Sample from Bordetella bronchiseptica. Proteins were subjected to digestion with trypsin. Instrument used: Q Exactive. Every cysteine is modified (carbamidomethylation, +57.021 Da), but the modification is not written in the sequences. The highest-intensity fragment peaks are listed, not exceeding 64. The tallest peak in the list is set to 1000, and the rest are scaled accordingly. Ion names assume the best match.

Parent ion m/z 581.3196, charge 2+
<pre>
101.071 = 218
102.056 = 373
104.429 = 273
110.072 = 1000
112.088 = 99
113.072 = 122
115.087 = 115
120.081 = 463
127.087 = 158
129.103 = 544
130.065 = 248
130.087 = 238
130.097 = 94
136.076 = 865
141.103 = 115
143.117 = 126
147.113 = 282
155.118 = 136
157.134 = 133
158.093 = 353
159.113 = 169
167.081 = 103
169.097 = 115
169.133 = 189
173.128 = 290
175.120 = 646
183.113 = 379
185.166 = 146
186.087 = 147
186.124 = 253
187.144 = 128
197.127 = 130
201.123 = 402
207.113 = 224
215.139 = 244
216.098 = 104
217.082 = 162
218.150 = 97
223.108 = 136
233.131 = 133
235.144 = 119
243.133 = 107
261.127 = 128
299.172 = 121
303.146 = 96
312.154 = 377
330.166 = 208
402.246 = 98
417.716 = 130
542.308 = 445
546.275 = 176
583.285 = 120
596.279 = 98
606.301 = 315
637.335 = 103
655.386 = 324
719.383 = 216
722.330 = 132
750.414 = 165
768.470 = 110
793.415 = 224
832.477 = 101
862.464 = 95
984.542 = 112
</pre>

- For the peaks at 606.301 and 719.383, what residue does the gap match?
  The separation is 113.082, consistent with leucine or isoleucine (L/I) at residue mass 113.084.

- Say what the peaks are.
  y1 +R 175.120; y3 +QV 402.246; y5 +GM[+15.9949] 606.301; y6 +L 719.383; y7 +L 832.477; b2 +LS 201.123; b3 +E 330.166; y1-NH3 158.093; y5-CH4SO 542.308; y6-CH4SO 655.386; y7-CH4SO 768.470; y9-CH4SO 984.542; b2-H2O 183.113; b3-H2O 312.154; a2 173.128; Q immonium 101.071; E immonium 102.056; R-NH3 immonium 112.088

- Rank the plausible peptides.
  LSELLGM[+15.9949]QVR (near certain, 99%)

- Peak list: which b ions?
  b2 and b3.

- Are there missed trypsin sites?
  No.

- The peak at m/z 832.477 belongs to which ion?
  The signal at m/z 832.477 is annotated y7: the last 7 residues (LLGMQVR), charge 1+.

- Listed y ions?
  y1, y3, y5, y6 and y7.